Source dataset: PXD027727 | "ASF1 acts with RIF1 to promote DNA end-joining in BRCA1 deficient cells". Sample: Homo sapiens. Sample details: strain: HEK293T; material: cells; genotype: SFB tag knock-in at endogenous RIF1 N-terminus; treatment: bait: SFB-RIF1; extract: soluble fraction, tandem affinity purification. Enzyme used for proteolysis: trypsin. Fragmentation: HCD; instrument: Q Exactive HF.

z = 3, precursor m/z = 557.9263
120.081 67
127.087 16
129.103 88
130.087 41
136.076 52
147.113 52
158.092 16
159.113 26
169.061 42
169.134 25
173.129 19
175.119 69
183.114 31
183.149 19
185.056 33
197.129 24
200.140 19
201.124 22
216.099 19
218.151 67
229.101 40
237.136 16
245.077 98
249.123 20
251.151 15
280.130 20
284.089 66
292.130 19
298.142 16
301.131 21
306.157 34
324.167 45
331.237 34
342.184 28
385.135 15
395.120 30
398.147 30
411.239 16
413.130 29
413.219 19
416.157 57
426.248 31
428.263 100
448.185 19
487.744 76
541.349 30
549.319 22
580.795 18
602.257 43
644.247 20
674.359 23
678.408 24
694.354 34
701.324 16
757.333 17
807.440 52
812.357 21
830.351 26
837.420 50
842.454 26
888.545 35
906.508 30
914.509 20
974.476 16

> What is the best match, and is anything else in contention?
(-17.03)-QGDEVSVHYDPMIAK
Confidence: 99%

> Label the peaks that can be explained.
m/z 129.103: y1-H2O
m/z 130.087: y1-NH3
m/z 136.076: immonium Y
m/z 147.113: y1
m/z 169.061: b2
m/z 200.140: y2-H2O
m/z 201.124: y2-NH3
m/z 218.151: y2
m/z 284.089: b3
m/z 306.157: int SVH-H2O
m/z 324.167: int SVH
m/z 331.237: y3
m/z 342.184: int PMI
m/z 385.135: a4
m/z 395.120: b4-H2O
m/z 413.130: b4
m/z 416.157: int HYD
m/z 487.744: y8++
m/z 580.795: y10++
m/z 674.359: y6
m/z 837.420: y7
m/z 974.476: y8

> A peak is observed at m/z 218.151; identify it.
m/z 218.151 is y2: the last 2 residues (AK), charge 1+.

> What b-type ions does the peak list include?
b2, b3 and b4.

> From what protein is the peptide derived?
Methylcrotonoyl-CoA carboxylase subunit alpha, mitochondrial (MCCC1, Q96RQ3), residues 422 to 436.

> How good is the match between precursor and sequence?
Error -2.4 ppm vs. calculated m/z 557.9276.